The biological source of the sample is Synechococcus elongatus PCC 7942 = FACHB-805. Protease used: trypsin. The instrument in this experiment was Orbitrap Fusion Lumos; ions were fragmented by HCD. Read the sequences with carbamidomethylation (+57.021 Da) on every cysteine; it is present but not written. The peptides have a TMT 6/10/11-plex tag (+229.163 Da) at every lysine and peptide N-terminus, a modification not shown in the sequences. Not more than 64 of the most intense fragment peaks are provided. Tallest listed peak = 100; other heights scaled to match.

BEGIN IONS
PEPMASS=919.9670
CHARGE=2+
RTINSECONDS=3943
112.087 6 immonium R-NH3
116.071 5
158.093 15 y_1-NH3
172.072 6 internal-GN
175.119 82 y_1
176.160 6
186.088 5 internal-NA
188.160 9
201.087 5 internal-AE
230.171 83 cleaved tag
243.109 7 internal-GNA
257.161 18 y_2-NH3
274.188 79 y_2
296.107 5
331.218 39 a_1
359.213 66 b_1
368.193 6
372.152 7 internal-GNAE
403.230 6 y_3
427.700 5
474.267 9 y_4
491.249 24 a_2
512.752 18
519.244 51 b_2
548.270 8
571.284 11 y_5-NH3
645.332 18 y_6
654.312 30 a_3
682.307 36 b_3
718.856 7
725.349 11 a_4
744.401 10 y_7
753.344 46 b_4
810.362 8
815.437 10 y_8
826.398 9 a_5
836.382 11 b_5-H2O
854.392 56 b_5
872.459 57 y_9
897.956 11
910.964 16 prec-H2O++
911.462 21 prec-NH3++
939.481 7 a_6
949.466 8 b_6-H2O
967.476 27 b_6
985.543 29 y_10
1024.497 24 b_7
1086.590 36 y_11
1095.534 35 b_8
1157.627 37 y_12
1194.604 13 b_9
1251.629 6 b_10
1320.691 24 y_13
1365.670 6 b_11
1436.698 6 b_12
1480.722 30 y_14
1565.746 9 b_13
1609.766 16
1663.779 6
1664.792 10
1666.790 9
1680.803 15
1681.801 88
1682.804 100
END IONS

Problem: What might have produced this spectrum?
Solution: ECYATIGAVGNAEVR (confidence 0.99)

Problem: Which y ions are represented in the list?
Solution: y1, y2, y3, y4, y6, y7, y8, y9, y10, y11, y12, y13 and y14.

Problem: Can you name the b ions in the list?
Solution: b1, b2, b3, b4, b5, b6, b7, b8, b9, b10, b11, b12 and b13.